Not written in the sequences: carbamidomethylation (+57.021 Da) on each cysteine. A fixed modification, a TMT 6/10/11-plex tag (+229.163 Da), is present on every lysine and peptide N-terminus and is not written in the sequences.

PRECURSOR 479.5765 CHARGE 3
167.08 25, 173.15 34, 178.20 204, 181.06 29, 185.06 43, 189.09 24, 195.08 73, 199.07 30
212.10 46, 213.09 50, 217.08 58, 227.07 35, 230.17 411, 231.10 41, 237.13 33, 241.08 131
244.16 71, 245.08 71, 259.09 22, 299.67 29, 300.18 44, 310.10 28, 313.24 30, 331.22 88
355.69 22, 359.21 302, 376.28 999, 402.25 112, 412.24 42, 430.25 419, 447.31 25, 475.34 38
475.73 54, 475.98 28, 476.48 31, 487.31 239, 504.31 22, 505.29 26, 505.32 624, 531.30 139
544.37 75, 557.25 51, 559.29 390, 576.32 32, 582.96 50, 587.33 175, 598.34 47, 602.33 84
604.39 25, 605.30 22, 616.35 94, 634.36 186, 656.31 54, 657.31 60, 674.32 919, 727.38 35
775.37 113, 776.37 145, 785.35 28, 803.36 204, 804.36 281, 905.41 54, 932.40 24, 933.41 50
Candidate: EAEDEEEK
How sure: high
Alternatives: none close
Elemental formula: C54[13C]8H99N11[15N]2O25
Precursor mass error: -0.5 ppm
Cleavages seen: 7 of 7
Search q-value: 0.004
Protein's organism: Mus musculus
Observed mass: 1435.708 Da
Residues the ladder does not order: none
Fragment matches: 217.08: internal ED-CO, 227.07: internal ED-H2O, 230.17: cleaved tag, 231.10: internal EE-CO, 241.08: internal EE-H2O, 244.16: y(2)-H2O++, 245.08: internal ED, 259.09: internal EE, 331.22: a(1)+, 359.21: b(1)+, 376.28: y(1)+, 402.25: a(2)+, 412.24: b(2)-H2O+, 430.25: b(2)+, 487.31: y(2)-H2O+, 505.32: y(2)+, 531.30: a(3)+, 559.29: b(3)+, 616.35: y(3)-H2O+, 634.36: y(3)+, 656.31: b(4)-H2O+, 674.32: b(4)+, 775.37: a(5)+, 785.35: b(5)-H2O+, 803.36: b(5)+, 932.40: b(6)+

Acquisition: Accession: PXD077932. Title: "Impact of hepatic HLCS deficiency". Source species: Mus musculus. Digestion was done with trypsin. Precursors were fragmented using HCD; instrument: Orbitrap Fusion Lumos.